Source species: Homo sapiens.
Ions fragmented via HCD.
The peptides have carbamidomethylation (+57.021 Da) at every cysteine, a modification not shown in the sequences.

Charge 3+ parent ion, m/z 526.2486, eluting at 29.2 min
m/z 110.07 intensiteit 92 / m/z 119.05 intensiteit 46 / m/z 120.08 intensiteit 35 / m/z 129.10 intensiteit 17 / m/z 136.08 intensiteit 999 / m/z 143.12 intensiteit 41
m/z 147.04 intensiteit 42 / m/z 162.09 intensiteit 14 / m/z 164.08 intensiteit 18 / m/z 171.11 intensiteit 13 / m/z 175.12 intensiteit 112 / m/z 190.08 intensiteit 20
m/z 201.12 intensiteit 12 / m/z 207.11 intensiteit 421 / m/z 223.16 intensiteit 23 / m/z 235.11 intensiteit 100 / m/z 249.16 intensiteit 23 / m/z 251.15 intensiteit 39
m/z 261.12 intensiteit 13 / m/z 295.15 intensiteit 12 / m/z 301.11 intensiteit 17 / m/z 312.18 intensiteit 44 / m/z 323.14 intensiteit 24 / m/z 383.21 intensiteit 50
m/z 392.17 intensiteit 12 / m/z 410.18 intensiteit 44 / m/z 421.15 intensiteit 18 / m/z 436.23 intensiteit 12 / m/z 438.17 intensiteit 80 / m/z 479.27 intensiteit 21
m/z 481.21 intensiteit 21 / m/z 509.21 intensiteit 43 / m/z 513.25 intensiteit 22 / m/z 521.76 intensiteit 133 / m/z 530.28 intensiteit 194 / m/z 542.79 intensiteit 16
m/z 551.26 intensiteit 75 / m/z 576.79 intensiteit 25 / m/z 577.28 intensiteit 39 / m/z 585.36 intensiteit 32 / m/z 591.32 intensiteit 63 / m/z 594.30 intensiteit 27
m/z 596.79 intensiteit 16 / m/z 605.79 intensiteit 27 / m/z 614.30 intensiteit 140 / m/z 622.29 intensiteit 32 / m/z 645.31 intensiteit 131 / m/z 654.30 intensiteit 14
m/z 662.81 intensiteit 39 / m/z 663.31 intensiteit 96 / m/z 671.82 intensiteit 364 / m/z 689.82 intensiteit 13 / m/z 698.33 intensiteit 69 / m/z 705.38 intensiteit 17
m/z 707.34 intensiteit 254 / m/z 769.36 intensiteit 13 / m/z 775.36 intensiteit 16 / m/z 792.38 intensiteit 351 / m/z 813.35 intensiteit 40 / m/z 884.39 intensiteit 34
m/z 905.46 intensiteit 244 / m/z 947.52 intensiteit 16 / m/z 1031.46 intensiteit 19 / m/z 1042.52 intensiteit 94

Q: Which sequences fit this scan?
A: YAN(+0.98)GQHLFDFAHR, 99%

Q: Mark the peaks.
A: 110.07 is H immonium | 120.08 is F immonium | 136.08 is Y immonium | 175.12 is y1 | 207.11 is a2 | 223.16 is int HL-CO | 235.11 is b2 | 251.15 is int HL | 295.15 is y2-NH3 | 301.11 is int N(+0.98)GQ | 312.18 is y2 | 323.14 is int GQH | 383.21 is y3 | 436.23 is int GQHL | 438.17 is int N(+0.98)GQH | 513.25 is y4-NH3 | 521.76 is y8²⁺ | 530.28 is y4 | 576.79 is y9-H2O²⁺ | 577.28 is y9-NH3²⁺ | 605.79 is y10-NH3²⁺ | 614.30 is y10²⁺ | 645.31 is y5 | 662.81 is y11-H2O²⁺ | 663.31 is y11-NH3²⁺ | 671.82 is y11²⁺ | 698.33 is y12-H2O²⁺ | 707.34 is y12²⁺ | 775.36 is y6-NH3 | 792.38 is y6 | 905.46 is y7 | 1042.52 is y8

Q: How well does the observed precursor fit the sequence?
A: Calc. m/z 526.2479, error +1.3 ppm.

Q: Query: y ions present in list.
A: y1, y2, y3, y4, y5, y6, y7, y8, y10, y11 and y12.

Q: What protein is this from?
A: Galectin-4 (LGALS4, P56470), residues 288 to 300.

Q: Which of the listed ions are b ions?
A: b2.